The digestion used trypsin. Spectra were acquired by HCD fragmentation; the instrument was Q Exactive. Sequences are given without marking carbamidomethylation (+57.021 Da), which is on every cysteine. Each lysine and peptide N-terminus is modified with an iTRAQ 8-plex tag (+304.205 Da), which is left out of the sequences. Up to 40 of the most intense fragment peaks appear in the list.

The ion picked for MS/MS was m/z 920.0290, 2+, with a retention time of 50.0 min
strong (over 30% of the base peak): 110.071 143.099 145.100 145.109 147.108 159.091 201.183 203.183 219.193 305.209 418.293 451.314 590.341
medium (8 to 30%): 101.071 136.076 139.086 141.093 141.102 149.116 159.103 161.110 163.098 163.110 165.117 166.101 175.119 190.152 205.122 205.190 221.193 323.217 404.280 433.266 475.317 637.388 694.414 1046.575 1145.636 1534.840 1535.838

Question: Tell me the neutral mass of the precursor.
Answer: The m/z less the proton mass (1.00728), all multiplied by 2, is 1838.043 Da.

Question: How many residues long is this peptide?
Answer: The peptide is 11 residues long.

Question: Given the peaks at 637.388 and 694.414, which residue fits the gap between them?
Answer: Difference 57.026, in line with glycine (G) (residue mass 57.021).

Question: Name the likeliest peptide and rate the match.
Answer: {"LGDLSQQVGWK": "99%"}

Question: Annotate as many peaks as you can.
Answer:
101.071	imm. Q
159.091	imm. W
305.209	intact tag
418.293	b1
451.314	y1
475.317	b2
590.341	b3
637.388	y2
694.414	y3
1046.575	b7
1145.636	b8